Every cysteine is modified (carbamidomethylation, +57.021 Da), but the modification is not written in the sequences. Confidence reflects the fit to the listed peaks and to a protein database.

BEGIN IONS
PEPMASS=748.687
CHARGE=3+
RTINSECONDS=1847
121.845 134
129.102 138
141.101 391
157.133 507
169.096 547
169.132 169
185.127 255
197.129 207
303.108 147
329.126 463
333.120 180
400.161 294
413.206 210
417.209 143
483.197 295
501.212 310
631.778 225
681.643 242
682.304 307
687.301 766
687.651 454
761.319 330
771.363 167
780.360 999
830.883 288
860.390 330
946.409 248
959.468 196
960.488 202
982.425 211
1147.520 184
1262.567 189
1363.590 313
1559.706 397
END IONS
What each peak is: [(780.36, "y14++"), (169.10, "int. PA"), (157.13, "a2+"), (329.13, "int. PAC"), (1559.71, "y14+"), (141.10, "int. PA-CO"), (761.32, "y6+"), (860.39, "y7+"), (1363.59, "y12+"), (501.21, "int. PACAT"), (682.30, "y12++"), (400.16, "int. PACA"), (830.88, "y15++"), (185.13, "b2+"), (946.41, "y17++"), (631.78, "y11++"), (197.13, "int. PV"), (959.47, "y8+"), (1262.57, "y11+"), (1147.52, "y10+"), (333.12, "int. CAT"), (169.13, "int. PV-CO"), (771.36, "y14-H2O++"), (129.10, "y1-H2O+")]
Best candidate: ALPACATPVTN(deam)GMVVHTCSEK, 99%
Mods: deamidation on N11; Monoisotopic mass: 2243.0385 Da; Intensity explained: 73%; Backbone bonds with an ion: 10 of 20; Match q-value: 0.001

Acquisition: Cleavage enzyme: trypsin. The mass spectrometer used was Orbitrap Exploris 480, with HCD as the fragmentation method.